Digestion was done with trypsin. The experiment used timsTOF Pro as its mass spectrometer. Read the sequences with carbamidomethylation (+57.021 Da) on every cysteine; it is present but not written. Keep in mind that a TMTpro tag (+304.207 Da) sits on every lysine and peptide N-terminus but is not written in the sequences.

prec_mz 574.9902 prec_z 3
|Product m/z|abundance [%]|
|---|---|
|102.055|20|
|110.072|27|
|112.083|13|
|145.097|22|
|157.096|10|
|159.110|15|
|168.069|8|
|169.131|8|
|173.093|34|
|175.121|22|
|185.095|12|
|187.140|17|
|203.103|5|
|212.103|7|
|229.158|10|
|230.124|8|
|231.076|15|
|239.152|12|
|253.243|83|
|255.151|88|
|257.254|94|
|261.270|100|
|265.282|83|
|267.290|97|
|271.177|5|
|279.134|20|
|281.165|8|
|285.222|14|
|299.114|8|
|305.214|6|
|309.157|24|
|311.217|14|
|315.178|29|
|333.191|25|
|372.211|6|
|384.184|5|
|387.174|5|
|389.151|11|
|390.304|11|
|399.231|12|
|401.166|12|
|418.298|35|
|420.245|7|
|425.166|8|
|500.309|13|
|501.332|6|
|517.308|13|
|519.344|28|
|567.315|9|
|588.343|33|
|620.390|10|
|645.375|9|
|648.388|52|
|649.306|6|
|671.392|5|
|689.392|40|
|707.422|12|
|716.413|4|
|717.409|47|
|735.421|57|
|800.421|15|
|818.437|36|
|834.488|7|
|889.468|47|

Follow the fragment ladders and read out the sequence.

The precursor, m/z 574.9902 with charge state 3+, has neutral mass 1721.949 Da.

y fragments, read from the C-terminus, starting with one water and one proton (19.018):
y1 175.121: +156.103 = R
y? 517.308: +342.187 = a gap that could be R + W
y? 588.343: +71.035 = A
y? 689.392: +101.049 = T
y? 818.437: +129.045 = E
y? 889.468: +71.031 = A
From the last y ion up to MH+: 833.49 = a gap, left open

The b ions, taken from the N-terminus, build up from a proton (1.007):
b1 418.298: +417.291 = L/I with the terminal +304.21
b2 519.344: +101.046 = T
b3 648.388: +129.044 = E
b4 735.421: +87.033 = S
b5 834.488: +99.067 = V

So far the sequence reads LTESVAETA<gap 342.187>R, with masses in place of the unread parts. L stands for leucine or isoleucine, which have the same mass.

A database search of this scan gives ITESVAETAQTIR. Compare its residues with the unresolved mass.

QTI weighs 342.190, for the gap of 342.187.
Calculated mass 1721.948 Da; observed 1721.949 Da.

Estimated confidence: confident
Peak annotations:
  102.06 imm. E
  175.12 y1
  271.18 y2-NH3
  305.21 intact tag
  390.30 a1
  418.30 b1
  501.33 b2-H2O
  517.31 y4
  519.34 b2
  588.34 y5
  620.39 a3
  648.39 b3
  689.39 y6
  707.42 a4
  717.41 b4-H2O
  735.42 b4
  800.42 y7-H2O
  818.44 y7
  834.49 b5
  889.47 y8